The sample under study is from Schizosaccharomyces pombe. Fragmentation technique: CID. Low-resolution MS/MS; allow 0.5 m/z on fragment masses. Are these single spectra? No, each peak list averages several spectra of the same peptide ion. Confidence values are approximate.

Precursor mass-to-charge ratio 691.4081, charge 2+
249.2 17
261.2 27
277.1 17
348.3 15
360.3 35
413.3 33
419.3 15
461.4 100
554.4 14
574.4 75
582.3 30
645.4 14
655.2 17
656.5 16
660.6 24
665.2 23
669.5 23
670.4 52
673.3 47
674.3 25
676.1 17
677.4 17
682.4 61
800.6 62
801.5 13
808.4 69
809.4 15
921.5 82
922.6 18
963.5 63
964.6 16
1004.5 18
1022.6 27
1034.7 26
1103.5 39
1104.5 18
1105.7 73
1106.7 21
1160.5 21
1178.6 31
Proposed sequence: YLAAYLLLTVGGK
P(correct): 99%
Mods: none; Intensity explained: 77%; Residues whose order the peaks leave open: Y1-L2, G12-K13
Peak annotations:
249.2 17 a2
261.2 27 y3
277.1 17 b2
348.3 15 b3
360.3 35 y4
413.3 33 ?
419.3 15 b4
461.4 100 y5
554.4 14 a5
574.4 75 y6
582.3 30 b5
645.4 14 ?
655.2 17 ?
656.5 16 ?
660.6 24 ?
665.2 23 ?
669.5 23 y7-18
670.4 52 y7-17
673.3 47 ?
674.3 25 ?
676.1 17 ?
677.4 17 b6-18
682.4 61 prec-18^2+
800.6 62 y8
801.5 13 y8 iso1
808.4 69 b7
809.4 15 b7 iso1
921.5 82 b8
922.6 18 b8 iso1
963.5 63 y9
964.6 16 y9 iso1
1004.5 18 ?
1022.6 27 b9
1034.7 26 y10
1103.5 39 ?
1104.5 18 ?
1105.7 73 y11
1106.7 21 y11 iso1
1160.5 21 ?
1178.6 31 b11